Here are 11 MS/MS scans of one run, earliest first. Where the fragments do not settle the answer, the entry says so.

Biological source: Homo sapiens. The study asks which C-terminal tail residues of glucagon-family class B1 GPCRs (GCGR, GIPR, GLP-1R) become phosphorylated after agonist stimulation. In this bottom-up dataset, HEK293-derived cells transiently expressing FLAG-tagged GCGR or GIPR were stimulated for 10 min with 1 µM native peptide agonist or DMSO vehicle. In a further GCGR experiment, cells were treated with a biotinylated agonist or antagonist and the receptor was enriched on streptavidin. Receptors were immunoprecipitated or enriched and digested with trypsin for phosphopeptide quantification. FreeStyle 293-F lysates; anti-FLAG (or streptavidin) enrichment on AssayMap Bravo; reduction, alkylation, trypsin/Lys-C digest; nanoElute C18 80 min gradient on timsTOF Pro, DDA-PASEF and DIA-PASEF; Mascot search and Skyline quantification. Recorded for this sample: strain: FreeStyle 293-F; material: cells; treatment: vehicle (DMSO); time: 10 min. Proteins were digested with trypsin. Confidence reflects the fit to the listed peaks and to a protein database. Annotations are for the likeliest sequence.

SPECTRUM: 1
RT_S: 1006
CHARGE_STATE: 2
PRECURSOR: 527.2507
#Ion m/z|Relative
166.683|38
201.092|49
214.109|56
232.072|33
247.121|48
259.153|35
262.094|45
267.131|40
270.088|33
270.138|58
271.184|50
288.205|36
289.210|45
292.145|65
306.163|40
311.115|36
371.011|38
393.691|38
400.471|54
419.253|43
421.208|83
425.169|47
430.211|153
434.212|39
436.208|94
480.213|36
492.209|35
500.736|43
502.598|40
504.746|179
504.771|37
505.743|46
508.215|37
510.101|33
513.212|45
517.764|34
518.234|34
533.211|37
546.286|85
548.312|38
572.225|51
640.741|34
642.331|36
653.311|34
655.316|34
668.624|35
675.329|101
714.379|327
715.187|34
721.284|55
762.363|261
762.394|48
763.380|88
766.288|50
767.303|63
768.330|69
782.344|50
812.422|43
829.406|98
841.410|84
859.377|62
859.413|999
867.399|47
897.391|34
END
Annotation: 288.205 y2 +LR; 546.286 y4 +EE; 675.329 y5 +E; 762.363 y6 +S; 859.413 y7 +P; 430.211 y7(2+); 292.145 b2 +[Carbamidomethyl]-HP; 508.215 b4 +SE; 766.288 b6 +EE; 841.410 y7-H2O; 421.208 y7-H2O(2+)
Match: [Carbamidomethyl]-HPSEEELR
Confidence: 50%
Other candidates: H[Carbamidomethyl]PSEEELR (prob. 40%)
Protein match: Transmembrane protein 161A (TMEM161A, Q9NX61)

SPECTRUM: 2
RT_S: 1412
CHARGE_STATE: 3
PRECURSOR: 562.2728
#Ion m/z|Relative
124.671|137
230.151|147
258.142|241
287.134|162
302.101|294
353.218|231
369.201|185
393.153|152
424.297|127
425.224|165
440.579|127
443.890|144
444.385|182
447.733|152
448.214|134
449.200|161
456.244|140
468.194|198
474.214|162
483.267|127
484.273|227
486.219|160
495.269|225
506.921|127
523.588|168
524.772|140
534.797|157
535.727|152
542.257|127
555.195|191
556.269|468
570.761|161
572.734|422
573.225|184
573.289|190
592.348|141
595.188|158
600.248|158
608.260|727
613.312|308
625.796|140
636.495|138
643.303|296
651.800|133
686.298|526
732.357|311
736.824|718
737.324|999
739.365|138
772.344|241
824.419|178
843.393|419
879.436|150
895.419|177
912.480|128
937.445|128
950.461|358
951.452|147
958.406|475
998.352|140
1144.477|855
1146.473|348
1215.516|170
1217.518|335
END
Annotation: 483.267 y4; 643.303 y5 +C[Carbamidomethyl]; 772.344 y6 +E; 843.393 y7 +A; 958.406 y8 +D; 1144.477 y10 +GE; 572.734 y10(2+); 1215.516 y11 +A; 608.260 y11(2+); 686.298 y13(2+) +GV; 736.824 y14(2+) +T; 353.218 b4-H2O; 824.419 b9-H2O; 556.269 precursor-H2O(3+); 302.101 int. GED; 737.324 y14(2+) isotope
Match: VLTGVAGEDAEC[Carbamidomethyl]H[Carbamidomethyl]AAK
Confidence: 70%
Other candidates: none found

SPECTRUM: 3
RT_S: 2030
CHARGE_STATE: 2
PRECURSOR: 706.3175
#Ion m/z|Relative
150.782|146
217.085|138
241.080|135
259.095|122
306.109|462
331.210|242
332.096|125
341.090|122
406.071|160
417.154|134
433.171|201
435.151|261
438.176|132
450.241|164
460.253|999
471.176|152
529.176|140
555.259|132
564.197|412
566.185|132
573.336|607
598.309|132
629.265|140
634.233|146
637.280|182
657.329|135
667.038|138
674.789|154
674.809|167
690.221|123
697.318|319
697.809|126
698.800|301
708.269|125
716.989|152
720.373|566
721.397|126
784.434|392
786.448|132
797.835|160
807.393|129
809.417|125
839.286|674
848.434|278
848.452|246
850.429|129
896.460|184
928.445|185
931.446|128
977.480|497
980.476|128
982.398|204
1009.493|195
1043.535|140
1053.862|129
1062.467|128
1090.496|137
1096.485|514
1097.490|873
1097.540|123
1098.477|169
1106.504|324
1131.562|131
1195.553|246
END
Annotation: 331.210 y3 +VGR; 460.253 y4 +E; 573.336 y5 +I; 720.373 y6 +M[Oxidation]; 848.434 y7 +Q; 977.480 y8 +E; 1106.504 y9 +E; 306.109 b2 +SW[Dioxidation]; 435.151 b3 +E; 564.197 b4 +E; 839.286 b6 +QM[Oxidation]; 784.434 y7-CH4SO; 697.318 precursor-H2O(2+); 697.809 precursor-NH3(2+)
Match: SW[Dioxidation]EEQM[Oxidation]IEVGR
Confidence: 90%
Other candidates: none found
Protein match: Transcription factor A, mitochondrial (TFAM, Q00059)

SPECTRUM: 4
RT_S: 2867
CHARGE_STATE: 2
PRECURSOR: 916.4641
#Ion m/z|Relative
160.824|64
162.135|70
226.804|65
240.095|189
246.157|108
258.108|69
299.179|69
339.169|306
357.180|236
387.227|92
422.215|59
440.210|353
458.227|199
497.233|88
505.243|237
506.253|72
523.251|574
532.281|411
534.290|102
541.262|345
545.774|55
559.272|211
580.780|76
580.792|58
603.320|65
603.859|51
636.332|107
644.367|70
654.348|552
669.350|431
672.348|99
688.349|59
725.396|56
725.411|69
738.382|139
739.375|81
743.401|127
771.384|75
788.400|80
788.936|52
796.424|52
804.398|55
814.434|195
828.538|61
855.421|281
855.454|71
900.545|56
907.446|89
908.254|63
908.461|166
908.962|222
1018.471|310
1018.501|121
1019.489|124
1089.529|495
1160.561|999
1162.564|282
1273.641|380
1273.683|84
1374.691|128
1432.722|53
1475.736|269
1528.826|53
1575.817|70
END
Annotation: 246.157 y2 +AR; 532.281 y5 +GTQ; 669.350 y6 +H; 855.421 y7 +W; 1018.471 y8 +Y; 1089.529 y9 +A; 1160.561 y10 +A; 580.780 y10(2+); 1273.641 y11 +I; 1374.691 y12 +T; 1475.736 y13 +T; 738.382 y13(2+); 258.108 b2 +[Carbamidomethyl]-EA; 357.180 b3 +V; 458.227 b4 +T; 559.272 b5 +T; 672.348 b6 +I; 743.401 b7 +A; 814.434 b8 +A; 240.095 b2-H2O; 339.169 b3-H2O; 440.210 b4-H2O; 541.262 b5-H2O; 654.348 b6-H2O; 725.396 b7-H2O; 796.424 b8-H2O; 907.446 precursor-H2O(2+)
Match: [Carbamidomethyl]-EAVTTIAAYWHGTQAR
Confidence: 55%
Other candidates: E[Carbamidomethyl]AVTTIAAYWHGTQAR (prob. 10%)

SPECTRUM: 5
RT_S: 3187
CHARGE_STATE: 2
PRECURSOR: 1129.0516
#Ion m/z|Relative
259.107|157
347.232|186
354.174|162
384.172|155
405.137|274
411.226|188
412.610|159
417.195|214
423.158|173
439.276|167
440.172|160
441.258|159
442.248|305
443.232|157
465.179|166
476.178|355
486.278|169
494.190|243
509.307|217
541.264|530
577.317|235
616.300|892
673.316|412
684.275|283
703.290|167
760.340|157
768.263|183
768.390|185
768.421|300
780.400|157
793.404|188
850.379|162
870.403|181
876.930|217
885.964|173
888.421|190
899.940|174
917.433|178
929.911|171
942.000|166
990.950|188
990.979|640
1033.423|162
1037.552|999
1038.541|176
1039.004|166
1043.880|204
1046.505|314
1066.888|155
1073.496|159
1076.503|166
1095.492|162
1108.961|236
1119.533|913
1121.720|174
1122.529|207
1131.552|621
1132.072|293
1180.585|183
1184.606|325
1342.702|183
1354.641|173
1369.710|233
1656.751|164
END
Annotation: 347.232 y3 +VTK; 577.317 y5 +ET; 1037.552 y9; 1184.606 y10 +F; 1369.710 y12 +GQ; 673.316 b6; 760.340 b7 +S; 888.421 b8 +Q; 1073.496 b10 +GQ; 541.264 b5-H2O; 870.403 b8-H2O
Match: [Carbamidomethyl]-ATDTINSQGQFPSYLETVTK
Confidence: 40%
Other candidates: none found

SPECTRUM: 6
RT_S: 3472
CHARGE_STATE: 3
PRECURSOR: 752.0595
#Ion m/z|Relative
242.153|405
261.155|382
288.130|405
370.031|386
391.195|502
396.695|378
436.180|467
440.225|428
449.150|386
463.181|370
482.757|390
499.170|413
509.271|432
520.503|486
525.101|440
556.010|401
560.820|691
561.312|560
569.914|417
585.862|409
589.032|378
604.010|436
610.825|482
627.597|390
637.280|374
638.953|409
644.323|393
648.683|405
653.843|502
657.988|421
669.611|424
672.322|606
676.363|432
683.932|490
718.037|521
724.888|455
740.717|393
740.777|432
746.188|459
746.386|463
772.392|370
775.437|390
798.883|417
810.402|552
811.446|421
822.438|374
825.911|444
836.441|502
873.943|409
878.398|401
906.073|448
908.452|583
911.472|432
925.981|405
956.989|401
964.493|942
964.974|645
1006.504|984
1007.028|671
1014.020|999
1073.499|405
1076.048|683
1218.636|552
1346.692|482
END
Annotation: 261.155 y2 +NK; 509.271 y4 +TF; 672.322 y5 +Y; 908.452 y7 +VH; 560.820 y9(2+) +IV; 964.493 y15(2+); 1014.020 y16(2+) +V; 1346.692 b11; 391.195 y3-NH3; 396.695 y6-NH3(2+); 1218.636 y10-NH3; 746.386 precursor-NH3(3+)
Match: NLVEQH[Carbamidomethyl]IQDIVVHYTFNK
Confidence: 25%
Other candidates: NLVEQHIQD[Carbamidomethyl]IVVHYTFNK (prob. 5%); NLVE[Carbamidomethyl]QHIQDIVVHYTFNK (prob. 5%)

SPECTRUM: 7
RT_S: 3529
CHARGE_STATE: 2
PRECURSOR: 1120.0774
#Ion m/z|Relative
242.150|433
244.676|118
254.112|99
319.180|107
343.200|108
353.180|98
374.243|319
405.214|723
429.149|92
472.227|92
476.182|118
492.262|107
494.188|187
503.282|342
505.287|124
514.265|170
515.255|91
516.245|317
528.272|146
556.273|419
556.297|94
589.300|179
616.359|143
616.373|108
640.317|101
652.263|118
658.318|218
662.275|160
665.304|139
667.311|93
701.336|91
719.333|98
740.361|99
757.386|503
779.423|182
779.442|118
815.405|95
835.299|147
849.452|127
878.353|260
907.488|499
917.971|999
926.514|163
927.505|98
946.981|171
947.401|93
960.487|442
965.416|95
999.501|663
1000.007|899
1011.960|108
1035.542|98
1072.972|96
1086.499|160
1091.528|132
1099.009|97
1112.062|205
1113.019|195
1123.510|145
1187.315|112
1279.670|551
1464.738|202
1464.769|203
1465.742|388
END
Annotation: 374.243 y3 +INK; 503.282 y4 +E; 616.373 y5 +L; 779.423 y6 +Y; 907.488 y8 +GA; 1035.542 y9 +Q; 1279.670 y11 +PF; 1464.738 y13 +GQ; 917.971 y17(2+); 999.501 y18(2+) +Y; 242.150 b2 +[Carbamidomethyl]-AL; 405.214 b3 +Y; 589.300 b5 +PS; 960.487 b9; 658.318 b6-H2O; 757.386 b7-H2O; 556.273 int. PSSVGQ; 1000.007 y18(2+) isotope
Match: [Carbamidomethyl]-ALYPSSVGQPFQGAYLEINK
Confidence: 75%
Other candidates: none found

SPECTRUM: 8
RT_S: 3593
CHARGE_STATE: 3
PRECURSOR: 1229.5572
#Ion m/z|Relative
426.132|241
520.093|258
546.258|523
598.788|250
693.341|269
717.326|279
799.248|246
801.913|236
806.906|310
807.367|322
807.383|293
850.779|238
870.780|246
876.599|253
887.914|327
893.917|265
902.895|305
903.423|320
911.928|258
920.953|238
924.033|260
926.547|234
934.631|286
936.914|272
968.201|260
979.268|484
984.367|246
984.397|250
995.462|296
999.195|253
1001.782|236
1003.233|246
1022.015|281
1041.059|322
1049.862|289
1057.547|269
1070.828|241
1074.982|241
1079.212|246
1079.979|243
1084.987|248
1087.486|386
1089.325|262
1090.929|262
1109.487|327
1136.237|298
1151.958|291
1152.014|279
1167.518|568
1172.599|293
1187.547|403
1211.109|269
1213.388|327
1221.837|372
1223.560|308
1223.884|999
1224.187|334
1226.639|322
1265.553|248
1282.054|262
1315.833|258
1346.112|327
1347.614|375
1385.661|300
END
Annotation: 546.258 y5; 693.341 y6 +F; 807.367 y8 +GG; 995.462 y10 +ST; 1167.518 y12 +GN[Deamidated]; 902.895 y17(2+); 1265.553 y24(2+); 1087.486 b22(2+); 598.788 b14-H2O(2+); 1223.560 precursor-H2O(3+); 1223.884 precursor-NH3(3+)
Match: KPGAGDTAFPGTGGFSATFDYQQAFGN[Deamidated]STGGFDGQAR
Confidence: 40%
Other candidates: KPGAGDTAFPGTGGFSATFDYQQ[Deamidated]AFGNSTGGFDGQAR (prob. 5%)

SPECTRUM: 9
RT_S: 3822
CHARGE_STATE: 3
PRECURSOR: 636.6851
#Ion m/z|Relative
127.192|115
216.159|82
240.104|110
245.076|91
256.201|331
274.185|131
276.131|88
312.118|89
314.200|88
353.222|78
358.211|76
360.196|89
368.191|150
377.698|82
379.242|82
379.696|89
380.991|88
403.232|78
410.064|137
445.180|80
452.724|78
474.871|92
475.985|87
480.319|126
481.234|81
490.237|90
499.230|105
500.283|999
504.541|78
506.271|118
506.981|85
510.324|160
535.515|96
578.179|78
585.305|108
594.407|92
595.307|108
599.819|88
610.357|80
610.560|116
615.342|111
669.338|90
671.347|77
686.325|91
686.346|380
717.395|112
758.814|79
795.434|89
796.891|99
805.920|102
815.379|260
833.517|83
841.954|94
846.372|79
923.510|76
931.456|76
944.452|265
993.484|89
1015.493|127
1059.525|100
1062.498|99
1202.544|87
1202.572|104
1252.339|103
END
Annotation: 274.185 y2 +VR; 403.232 y3 +E; 500.283 y4 +P; 686.346 y6 +AD; 815.379 y7 +E; 1202.572 y11; 480.319 b4; 499.230 y9-NH3(2+); 256.201 a2
Match: [Carbamidomethyl]-LLPVLLSTAQEADPEVR
Confidence: 40%
Other candidates: none found

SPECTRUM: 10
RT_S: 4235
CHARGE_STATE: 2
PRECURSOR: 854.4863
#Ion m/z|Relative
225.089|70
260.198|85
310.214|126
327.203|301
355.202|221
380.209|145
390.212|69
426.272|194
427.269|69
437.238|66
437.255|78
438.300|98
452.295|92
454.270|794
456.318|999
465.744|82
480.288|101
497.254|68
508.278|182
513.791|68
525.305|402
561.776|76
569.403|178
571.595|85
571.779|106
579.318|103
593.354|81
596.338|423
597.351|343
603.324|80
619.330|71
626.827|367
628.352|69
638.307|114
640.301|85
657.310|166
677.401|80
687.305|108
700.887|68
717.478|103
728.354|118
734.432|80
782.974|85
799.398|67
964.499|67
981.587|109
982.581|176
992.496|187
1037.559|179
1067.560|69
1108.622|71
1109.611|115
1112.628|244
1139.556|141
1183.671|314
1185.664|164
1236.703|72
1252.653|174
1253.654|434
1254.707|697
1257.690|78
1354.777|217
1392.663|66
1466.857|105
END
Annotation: 260.198 y2 +LK; 456.318 y4 +PV; 569.403 y5 +L; 427.269 y7(2+) +HF; 981.587 y8 +Q; 1112.628 y9 +M; 1183.671 y10 +A; 1254.707 y11 +A; 677.401 y12(2+) +V; 1466.857 y13 +L; 355.202 b3 +[Carbamidomethyl]-SPL; 454.270 b4 +V; 525.305 b5 +A; 596.338 b6 +A; 992.496 b9 +MQH; 1139.556 b10 +F; 1252.653 b11 +L; 626.827 b11(2+); 561.776 b10-NH3(2+); 327.203 a3; 426.272 a4; 964.499 a9; 310.214 int. PLV
Match: [Carbamidomethyl]-SPLVAAMQHFLPVLK
Confidence: 75%
Other candidates: none found

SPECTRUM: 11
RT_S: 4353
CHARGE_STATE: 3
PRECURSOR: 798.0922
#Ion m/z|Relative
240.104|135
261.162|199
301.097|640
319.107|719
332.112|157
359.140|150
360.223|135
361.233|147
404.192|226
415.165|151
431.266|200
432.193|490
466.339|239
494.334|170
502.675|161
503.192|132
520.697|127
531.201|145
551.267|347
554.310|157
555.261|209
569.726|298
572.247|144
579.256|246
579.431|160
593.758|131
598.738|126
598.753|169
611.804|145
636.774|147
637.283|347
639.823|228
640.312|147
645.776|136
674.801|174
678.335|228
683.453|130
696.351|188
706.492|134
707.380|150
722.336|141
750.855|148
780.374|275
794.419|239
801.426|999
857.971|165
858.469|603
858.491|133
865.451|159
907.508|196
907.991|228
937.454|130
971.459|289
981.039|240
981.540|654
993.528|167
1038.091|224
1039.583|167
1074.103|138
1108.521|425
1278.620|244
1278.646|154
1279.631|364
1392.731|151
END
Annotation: 971.459 y8; 1108.521 y9 +H; 1278.620 y11 +GL; 639.823 y11(2+); 696.351 y12(2+) +L; 801.426 y14(2+) +PL; 857.971 y15(2+) +L; 907.508 y16(2+) +V; 981.039 y17(2+) +F; 319.107 b3 +C[Carbamidomethyl]SA; 432.193 b4 +L; 579.256 b5 +F; 678.335 b6 +V; 301.097 b3-H2O; 551.267 a5; 431.266 int. ALFV; 494.334 int. PLLGL; 1279.631 y11 isotope
Match: C[Carbamidomethyl]SALFVLPLLGLHEAASFYQR
Confidence: 90%
Other candidates: none found
Protein match: Transmembrane protein 33 (TMEM33, P57088)